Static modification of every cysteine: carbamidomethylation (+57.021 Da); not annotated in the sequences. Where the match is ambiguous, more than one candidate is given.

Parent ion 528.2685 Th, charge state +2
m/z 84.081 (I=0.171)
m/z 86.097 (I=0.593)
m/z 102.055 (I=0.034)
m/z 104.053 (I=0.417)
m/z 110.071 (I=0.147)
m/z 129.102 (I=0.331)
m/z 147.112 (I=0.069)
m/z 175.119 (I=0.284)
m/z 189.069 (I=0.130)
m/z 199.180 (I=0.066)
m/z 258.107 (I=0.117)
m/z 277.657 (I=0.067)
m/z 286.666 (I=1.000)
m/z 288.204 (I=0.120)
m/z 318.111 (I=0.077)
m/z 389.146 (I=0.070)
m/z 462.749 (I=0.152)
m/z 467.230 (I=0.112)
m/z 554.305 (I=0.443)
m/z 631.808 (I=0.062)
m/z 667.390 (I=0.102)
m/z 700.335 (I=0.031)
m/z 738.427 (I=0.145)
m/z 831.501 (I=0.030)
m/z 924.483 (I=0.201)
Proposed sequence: MGEAIHELR (probable) or MGEALHELR (unlikely)
Molecular formula: C44H74N14O14S | Error: -0.5 ppm | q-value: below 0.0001 | Source protein: Chemotaxis protein (PP_4331, Q88EX1) | Residues: 63-71 | Order not fixed by the main ion series: H6-E7
Interpreted peaks (first sequence):
m/z 84.081 (I=0.171) (?)
m/z 86.097 (I=0.593) (L/I immonium)
m/z 102.055 (I=0.034) (E immonium)
m/z 104.053 (I=0.417) (M immonium)
m/z 110.071 (I=0.147) (H immonium)
m/z 129.102 (I=0.331) (?)
m/z 147.112 (I=0.069) (?)
m/z 175.119 (I=0.284) (y1)
m/z 189.069 (I=0.130) (b2)
m/z 199.180 (I=0.066) (?)
m/z 258.107 (I=0.117) (int(GEA))
m/z 277.657 (I=0.067) (y4^2+)
m/z 286.666 (I=1.000) (?)
m/z 288.204 (I=0.120) (y2)
m/z 318.111 (I=0.077) (b3)
m/z 389.146 (I=0.070) (b4)
m/z 462.749 (I=0.152) (y8^2+)
m/z 467.230 (I=0.112) (?)
m/z 554.305 (I=0.443) (y4)
m/z 631.808 (I=0.062) (?)
m/z 667.390 (I=0.102) (y5)
m/z 700.335 (I=0.031) (?)
m/z 738.427 (I=0.145) (y6)
m/z 831.501 (I=0.030) (?)
m/z 924.483 (I=0.201) (y8)

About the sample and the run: The material is from Pseudomonas putida KT2440. Experimental condition: strain: PaW85 (KT2440 isogenic); material: whole cells; genotype: rluA deletion; medium: M9 glucose + casamino acids; time: mid-log phase. The digesting enzyme was trypsin. For these measurements the instrument was LTQ Orbitrap XL.